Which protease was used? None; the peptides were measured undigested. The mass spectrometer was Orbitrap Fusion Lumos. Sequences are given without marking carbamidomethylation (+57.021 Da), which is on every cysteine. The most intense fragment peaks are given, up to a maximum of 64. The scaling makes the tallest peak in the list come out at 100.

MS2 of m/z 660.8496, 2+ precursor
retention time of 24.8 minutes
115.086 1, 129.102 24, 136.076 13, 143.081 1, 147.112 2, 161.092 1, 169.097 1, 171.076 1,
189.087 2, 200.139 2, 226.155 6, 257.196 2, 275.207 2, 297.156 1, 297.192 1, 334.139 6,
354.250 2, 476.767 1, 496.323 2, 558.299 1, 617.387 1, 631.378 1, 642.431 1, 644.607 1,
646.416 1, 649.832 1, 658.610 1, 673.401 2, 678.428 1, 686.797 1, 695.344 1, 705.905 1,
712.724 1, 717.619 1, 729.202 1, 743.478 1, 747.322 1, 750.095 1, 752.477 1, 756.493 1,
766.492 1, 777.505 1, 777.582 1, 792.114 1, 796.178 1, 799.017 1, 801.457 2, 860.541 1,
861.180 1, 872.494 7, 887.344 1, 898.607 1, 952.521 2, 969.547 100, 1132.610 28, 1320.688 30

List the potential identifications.
STYPAQNGQVKK
Reliability: 99%

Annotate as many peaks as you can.
- 129.10: y1-H2O
- 136.08: imm. Y
- 147.11: y1
- 161.09: a2
- 169.10: internal PA
- 171.08: b2-H2O
- 189.09: b2
- 257.20: y2-H2O
- 275.21: y2
- 297.16: internal PAQ
- 334.14: b3-H2O
- 476.77: y9-NH3++
- 558.30: y10-NH3++
- 673.40: y6
- 801.46: y7
- 872.49: y8
- 952.52: y9-NH3
- 969.55: y9
- 1132.61: y10
- 1320.69: p